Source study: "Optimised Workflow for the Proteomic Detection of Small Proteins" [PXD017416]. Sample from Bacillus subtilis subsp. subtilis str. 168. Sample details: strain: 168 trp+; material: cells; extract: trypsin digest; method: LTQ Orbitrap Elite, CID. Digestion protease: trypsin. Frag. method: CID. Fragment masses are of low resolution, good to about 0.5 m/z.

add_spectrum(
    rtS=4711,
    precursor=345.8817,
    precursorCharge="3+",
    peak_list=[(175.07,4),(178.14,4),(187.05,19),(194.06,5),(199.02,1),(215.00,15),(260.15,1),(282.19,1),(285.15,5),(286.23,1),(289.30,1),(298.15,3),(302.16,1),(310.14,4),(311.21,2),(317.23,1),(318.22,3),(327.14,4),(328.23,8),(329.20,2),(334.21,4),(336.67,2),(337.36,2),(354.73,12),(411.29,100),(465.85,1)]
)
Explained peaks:
m/z 175.07: y1
m/z 187.05: a2
m/z 215.00: b2
m/z 298.15: y5(2+)
m/z 310.14: b3-18
m/z 318.22: b6(2+)
m/z 328.23: b3
m/z 354.73: y6(2+)
m/z 411.29: y7(2+)
What it could be:
1. DVLIHGLIR - secure, 99%
PTMs: none
Monoisotopic mass: 1034.6237 Da
Precursor error: -0.4 ppm
Intensity explained: 82%
Cleavages seen: 5 of 8
From protein: Valine--tRNA ligase (valS, Q05873)
Protein's organism: Bacillus subtilis
Precursor neutral mass: 1034.623 Da
Residues the ladder does not order: D1-V2, H5-G6